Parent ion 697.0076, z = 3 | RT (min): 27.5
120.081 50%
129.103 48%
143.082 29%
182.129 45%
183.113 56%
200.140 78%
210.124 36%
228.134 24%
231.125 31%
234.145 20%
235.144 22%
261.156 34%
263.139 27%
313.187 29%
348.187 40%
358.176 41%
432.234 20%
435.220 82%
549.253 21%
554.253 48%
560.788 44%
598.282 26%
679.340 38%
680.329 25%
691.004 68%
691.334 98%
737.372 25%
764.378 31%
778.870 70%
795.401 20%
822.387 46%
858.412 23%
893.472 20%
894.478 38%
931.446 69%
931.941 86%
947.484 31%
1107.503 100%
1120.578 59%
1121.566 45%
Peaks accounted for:
- y2 +SK, 234.145
- y5 +GEE, 549.253
- y7 +SK, 764.378
- y10 +PMD, 1107.503
- y10++, 554.253
- y14++, 778.870
- y15++ +S, 822.387
- y17++ +FA, 931.446
- b2 +QV, 228.134
- y1-H2O, 129.103
- b2-H2O, 210.124
- b3-NH3, 358.176
- a2, 200.140
- p-H2O+++, 691.004
- p-NH3+++, 691.334
- internal PSK, 313.187
- imm F, 120.081
- y17++ isotope, 931.941
Match: QVFASPSKHPMDSKGEESK
How sure: fairly high, 90%
Molecular formula: C89H141N25O31S
Calculated mass: 2087.9946 Da
Intensity explained: 55%
Cleavages seen: 7 of 18
Source protein: Uncharacterized protein KIAA0930 (KIAA0930, Q6ICG6)
Location: 139-157
Neutral mass: 2088.001 Da
Order not fixed by the main ion series: Q1-V2, F3-A4, P6-H9, P10-D12, S13-K14, G15-E17, S18-K19

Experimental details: Source organism: Homo sapiens. Fragmentation mode: HCD.